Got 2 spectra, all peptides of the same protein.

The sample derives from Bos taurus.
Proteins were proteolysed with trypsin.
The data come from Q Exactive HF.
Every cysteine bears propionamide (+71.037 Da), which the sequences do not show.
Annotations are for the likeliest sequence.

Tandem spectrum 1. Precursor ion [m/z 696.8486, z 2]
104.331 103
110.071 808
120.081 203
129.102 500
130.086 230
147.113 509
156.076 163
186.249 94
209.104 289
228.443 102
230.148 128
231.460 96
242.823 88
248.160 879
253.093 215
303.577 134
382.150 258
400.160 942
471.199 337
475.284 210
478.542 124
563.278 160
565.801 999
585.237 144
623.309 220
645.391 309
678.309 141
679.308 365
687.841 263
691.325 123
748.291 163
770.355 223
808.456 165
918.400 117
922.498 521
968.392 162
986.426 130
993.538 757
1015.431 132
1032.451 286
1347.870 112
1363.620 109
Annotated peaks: 110.071 = imm. H; 120.081 = imm. F; 129.102 = y1-H2O; 130.086 = y1-NH3; 147.113 = y1; 209.104 = HA internal; 230.148 = y2-H2O; 248.160 = y2; 253.093 = DH internal; 382.150 = b3-H2O; 400.160 = b3; 471.199 = b4; 475.284 = y4; 565.801 = y10^2; 585.237 = b5; 623.309 = y11^2; 645.391 = y6; 687.841 = p-H2O^2; 748.291 = b6; 808.456 = y7; 918.400 = b8; 922.498 = y8; 993.538 = y9; 1015.431 = b9-NH3; 1032.451 = b9
First choice: FDHANYGLNITK - firm

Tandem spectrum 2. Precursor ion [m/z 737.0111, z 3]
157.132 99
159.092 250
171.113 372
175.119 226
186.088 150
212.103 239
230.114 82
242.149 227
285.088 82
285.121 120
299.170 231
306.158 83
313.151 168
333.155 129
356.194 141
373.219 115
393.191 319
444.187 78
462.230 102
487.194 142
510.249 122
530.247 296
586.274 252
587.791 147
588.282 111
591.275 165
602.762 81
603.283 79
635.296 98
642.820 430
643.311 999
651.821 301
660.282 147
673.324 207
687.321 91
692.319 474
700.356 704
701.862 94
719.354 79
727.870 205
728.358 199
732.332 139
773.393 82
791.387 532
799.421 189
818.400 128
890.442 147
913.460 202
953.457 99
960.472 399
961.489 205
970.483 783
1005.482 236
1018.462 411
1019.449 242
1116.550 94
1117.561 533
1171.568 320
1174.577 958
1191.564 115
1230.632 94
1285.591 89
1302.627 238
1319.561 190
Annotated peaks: 159.092 = imm. W; 175.119 = y1; 462.230 = y4; 487.194 = GQWD internal; 591.275 = y5; 602.762 = b10^2; 603.283 = b5; 660.282 = b11^2; 692.319 = y6; 732.332 = b6; 773.393 = y7-H2O; 791.387 = y7; 890.442 = y8; 1005.482 = y9; 1018.462 = b9; 1191.564 = y10; 1319.561 = b11
First choice: RPDFSETGQWDVVTETEGR - firm

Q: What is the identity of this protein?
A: Flavin-containing monooxygenase (FMO4, G5E5J8).

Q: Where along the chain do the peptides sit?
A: RPDFSETGQWDVVTETEGR (116-134), FDHANYGLNITK (264-275).

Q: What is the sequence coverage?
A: 31 of 553 residues (6%).